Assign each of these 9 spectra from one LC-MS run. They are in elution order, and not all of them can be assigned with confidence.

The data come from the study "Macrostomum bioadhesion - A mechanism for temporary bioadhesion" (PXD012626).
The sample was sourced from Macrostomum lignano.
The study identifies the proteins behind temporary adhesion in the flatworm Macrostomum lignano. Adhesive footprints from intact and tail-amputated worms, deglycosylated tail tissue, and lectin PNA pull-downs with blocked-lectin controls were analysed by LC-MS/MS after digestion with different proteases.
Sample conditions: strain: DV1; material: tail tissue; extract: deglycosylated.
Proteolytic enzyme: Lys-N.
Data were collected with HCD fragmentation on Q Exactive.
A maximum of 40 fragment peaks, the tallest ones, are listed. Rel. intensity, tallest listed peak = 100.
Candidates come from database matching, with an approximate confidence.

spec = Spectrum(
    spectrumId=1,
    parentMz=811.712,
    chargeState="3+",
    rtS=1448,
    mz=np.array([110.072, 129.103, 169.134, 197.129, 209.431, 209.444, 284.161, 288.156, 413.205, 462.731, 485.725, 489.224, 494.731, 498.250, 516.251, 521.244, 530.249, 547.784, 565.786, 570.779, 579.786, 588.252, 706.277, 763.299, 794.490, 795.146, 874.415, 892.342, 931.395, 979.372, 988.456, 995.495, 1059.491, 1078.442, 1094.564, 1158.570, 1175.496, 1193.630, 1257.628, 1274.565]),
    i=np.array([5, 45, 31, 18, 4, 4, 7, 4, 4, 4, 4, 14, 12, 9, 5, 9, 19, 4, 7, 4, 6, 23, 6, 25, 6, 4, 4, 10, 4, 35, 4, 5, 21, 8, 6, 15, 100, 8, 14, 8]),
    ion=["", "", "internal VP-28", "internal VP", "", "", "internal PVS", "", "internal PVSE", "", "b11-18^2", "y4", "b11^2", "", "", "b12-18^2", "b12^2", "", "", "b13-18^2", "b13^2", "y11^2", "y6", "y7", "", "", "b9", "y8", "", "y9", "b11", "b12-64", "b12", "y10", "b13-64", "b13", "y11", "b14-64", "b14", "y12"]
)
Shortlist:
- KPTGQGSAM(+15.99)GGAVVPVSEGGC(+57.02)PRC(+57.02)G isolated at M+1 (moderate, 70%)
- KP(+15.99)TGQGSAMGGAVVPVSEGGC(+57.02)PRC(+57.02)G isolated at M+1 (very weak, 15%)

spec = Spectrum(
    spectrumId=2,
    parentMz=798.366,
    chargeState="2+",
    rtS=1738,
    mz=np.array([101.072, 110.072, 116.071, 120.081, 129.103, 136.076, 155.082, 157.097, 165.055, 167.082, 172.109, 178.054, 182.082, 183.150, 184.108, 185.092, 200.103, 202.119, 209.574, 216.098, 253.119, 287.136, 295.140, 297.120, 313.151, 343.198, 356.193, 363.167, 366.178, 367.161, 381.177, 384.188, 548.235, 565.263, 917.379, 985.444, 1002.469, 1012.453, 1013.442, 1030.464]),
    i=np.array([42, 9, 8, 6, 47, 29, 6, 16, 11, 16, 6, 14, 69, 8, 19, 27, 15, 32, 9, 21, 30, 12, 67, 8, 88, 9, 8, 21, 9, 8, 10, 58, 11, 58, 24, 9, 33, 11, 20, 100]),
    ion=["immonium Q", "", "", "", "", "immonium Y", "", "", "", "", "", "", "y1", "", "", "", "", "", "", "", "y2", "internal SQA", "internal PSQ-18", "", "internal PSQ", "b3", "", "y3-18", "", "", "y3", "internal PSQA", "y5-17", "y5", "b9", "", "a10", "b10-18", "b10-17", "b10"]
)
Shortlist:
- KVDEGC(+57.02)NGGLPSQAY isolated at M+1 (strong, 90%)
Mods: carbamidomethylation on C6
Elemental formula: C66H103N19O25S
Residues whose order the peaks leave open: K1-D3, E4-G9, P11-S12

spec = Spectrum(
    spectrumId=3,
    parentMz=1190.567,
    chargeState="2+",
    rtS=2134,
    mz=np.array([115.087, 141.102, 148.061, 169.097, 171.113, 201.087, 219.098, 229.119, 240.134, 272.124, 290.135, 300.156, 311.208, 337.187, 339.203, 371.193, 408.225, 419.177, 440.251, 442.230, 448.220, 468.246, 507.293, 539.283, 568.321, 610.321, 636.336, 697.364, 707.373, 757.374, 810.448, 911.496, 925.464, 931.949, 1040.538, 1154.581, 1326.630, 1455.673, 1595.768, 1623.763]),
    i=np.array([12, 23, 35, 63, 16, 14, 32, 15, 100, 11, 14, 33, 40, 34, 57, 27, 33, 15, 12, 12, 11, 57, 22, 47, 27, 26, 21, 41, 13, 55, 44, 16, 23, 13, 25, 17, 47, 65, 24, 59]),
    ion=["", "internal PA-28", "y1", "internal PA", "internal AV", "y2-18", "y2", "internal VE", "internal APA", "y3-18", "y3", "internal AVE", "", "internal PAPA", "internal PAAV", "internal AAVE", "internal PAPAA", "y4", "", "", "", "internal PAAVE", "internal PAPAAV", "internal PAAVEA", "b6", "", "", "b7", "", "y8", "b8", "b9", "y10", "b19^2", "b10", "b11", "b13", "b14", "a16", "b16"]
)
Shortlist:
- SGPRAVELTENGDEPAPAAVEAAE (weak, 50%)
- SGPRAVEITENGDEPAPAAVEAAE (weak, 50%)

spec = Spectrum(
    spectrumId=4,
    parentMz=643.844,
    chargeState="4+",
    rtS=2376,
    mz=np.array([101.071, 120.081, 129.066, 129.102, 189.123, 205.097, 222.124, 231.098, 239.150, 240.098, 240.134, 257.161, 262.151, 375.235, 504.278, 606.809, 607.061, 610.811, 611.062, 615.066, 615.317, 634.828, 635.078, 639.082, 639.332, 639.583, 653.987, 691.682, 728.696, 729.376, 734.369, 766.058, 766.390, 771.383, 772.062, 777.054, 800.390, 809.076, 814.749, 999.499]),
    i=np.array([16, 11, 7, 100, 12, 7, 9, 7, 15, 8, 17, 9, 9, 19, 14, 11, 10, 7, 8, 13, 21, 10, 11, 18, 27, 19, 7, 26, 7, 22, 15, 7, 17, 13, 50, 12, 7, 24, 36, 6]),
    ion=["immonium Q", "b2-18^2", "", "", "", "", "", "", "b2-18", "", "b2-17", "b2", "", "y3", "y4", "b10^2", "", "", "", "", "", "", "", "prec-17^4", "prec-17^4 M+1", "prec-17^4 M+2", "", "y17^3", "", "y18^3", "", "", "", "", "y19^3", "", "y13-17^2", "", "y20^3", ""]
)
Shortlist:
- KQQLSQQLEEARRNLEDESRL isolated at M+2 (strong, 90%)
Mods: none
Elemental formula: C105H180N36O39
Residues whose order the peaks leave open: S5-E10, A11-D17, S19-L21

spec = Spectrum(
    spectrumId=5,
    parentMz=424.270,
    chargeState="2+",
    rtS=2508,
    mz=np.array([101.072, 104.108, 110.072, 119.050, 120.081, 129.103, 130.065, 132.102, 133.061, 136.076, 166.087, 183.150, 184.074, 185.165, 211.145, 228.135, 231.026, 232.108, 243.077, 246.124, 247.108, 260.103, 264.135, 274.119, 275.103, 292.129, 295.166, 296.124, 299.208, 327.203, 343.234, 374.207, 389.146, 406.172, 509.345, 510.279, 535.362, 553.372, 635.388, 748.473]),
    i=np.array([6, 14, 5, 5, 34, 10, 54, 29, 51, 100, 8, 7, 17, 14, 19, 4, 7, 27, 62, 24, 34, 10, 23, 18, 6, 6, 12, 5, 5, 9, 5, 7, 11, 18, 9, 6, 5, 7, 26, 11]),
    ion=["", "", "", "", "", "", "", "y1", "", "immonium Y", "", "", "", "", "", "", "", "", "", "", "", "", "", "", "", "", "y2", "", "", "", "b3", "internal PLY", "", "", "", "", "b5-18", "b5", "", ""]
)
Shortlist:
- KTIPLYL (weak, 45%)
- anything else (weak, 55%)

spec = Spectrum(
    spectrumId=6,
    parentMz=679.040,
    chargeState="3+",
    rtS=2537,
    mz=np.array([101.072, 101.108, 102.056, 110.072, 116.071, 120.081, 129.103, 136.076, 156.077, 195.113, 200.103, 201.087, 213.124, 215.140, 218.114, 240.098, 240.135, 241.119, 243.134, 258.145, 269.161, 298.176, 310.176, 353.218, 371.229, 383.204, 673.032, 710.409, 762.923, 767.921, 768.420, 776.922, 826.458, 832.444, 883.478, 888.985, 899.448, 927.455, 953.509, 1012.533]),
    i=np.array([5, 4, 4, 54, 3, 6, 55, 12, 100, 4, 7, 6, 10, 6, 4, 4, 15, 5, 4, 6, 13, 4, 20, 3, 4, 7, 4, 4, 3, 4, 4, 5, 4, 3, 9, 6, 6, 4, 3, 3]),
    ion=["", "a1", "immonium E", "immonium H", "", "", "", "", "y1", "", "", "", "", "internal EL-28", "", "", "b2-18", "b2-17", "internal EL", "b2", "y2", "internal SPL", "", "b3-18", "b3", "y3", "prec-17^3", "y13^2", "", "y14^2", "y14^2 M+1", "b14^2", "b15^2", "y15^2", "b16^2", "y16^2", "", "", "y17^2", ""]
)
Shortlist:
- KELEDSLGNLRSPLVNLH isolated at M+1 (very strong, 99%)
Mods: none
Elemental formula: C88H148N26O29
Residues whose order the peaks leave open: S6-L14

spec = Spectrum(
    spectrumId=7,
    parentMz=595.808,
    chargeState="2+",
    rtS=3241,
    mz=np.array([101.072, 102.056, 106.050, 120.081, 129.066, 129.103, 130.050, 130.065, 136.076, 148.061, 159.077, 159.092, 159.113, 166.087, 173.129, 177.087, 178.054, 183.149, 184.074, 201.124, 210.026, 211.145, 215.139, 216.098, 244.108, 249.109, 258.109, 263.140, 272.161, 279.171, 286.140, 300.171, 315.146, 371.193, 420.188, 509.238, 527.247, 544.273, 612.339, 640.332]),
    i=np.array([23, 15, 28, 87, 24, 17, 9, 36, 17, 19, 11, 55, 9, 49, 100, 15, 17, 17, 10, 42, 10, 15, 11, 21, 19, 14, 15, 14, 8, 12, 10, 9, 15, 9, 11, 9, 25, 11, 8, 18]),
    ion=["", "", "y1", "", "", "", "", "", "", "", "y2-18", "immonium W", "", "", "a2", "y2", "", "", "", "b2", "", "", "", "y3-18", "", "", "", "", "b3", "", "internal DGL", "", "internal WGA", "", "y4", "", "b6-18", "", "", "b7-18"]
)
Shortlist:
- SIATDGLLWGAS (strong, 90%)
Mods: none
Elemental formula: C53H83N13O18
Residues whose order the peaks leave open: S1-I2, T4-L8, W9-G10

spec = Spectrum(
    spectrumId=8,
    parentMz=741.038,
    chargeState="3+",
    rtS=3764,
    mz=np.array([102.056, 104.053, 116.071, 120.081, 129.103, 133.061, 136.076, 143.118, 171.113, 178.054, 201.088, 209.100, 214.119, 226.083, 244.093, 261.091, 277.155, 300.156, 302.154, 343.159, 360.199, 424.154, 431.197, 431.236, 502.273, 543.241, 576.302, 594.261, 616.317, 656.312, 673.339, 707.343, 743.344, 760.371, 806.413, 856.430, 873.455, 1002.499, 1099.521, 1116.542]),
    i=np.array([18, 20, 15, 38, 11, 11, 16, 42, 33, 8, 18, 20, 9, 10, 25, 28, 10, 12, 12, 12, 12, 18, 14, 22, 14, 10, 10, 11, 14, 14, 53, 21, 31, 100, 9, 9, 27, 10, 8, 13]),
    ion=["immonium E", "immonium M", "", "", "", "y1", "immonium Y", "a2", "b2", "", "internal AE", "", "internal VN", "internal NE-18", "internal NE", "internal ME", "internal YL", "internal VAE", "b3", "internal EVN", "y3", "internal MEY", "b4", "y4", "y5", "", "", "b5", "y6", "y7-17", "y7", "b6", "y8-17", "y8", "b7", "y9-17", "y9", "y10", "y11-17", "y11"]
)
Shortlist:
- AVMEYLVAEVNELSGNAARAN (very strong, 99%)
Mods: none
Elemental formula: C94H153N27O33S
Residues whose order the peaks leave open: A1-V2, A8-V10, R19-A20

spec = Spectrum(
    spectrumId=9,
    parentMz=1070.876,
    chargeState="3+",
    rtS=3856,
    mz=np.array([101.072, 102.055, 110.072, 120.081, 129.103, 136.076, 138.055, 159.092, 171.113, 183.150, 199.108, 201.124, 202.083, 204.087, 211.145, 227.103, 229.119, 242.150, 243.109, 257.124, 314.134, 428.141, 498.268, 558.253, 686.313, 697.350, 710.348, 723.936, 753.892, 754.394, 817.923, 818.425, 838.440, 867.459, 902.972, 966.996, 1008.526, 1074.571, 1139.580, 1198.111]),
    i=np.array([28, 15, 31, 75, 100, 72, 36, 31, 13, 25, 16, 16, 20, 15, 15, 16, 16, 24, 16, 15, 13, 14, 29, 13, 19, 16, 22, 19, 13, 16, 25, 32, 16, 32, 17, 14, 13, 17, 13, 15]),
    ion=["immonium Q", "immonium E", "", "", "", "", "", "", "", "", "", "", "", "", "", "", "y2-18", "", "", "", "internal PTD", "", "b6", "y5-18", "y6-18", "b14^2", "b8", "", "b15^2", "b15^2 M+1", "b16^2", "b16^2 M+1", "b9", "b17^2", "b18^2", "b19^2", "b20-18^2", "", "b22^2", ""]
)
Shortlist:
- KGPGSAPDKPTDLELQVAQTLMDLQQNSDL isolated at M+1 (strong, 90%)
Mods: none
Elemental formula: C136H225N37O50S
Residues whose order the peaks leave open: K1-A6, P7-D8, P10-E14, T20-M22, D23-L30